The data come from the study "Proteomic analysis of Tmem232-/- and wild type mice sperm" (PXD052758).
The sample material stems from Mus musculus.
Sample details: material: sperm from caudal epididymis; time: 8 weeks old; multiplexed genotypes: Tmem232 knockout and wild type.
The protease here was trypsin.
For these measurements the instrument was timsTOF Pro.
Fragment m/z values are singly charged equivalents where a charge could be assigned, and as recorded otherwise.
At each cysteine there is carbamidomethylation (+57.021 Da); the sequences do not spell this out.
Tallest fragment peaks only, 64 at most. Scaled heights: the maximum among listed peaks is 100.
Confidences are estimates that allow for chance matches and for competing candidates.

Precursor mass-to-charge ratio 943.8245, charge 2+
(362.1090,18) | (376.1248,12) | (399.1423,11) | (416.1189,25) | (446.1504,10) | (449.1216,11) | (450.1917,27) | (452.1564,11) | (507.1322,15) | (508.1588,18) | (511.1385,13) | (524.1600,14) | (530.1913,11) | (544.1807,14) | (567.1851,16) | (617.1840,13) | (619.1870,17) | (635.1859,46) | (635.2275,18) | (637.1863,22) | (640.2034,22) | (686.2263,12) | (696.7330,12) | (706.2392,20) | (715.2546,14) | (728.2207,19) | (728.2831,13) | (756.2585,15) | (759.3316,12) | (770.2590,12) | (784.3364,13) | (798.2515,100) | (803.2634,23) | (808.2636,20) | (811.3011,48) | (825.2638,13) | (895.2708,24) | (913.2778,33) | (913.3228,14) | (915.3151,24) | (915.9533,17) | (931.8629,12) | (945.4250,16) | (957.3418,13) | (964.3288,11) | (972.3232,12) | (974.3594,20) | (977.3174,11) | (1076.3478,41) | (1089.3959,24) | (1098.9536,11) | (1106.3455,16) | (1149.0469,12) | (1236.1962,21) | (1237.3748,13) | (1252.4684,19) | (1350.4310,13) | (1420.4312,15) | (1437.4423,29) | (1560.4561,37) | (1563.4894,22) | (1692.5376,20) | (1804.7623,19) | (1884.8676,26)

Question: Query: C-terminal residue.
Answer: Alanine, i.e. A.

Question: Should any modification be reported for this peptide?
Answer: The answer is no.

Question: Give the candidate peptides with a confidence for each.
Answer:
1. ADCCQYDYCNSWSSA - confident, 99%

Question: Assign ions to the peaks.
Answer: 362.1090 is int(CNS), 450.1917 is y4, 452.1564 is int(CQY), 507.1322 is b4, 567.1851 is int(CQYD), 617.1840 is b5-18, 635.1859 is b5, 770.2590 is a6, 798.2515 is b6, 811.3011 is y7, 895.2708 is b7-18, 913.2778 is b7, 957.3418 is y8-17, 974.3594 is y8, 1076.3478 is b8, 1089.3959 is y9, 1252.4684 is y10, 1350.4310 is b10, 1420.4312 is b11-17, 1437.4423 is b11, 1692.5376 is b13-18

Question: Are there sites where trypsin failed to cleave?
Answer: None.

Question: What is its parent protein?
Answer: Lymphocyte antigen 6 complex locus protein G5b (Ly6g5b, Q8K1T4), residues 96 to 110.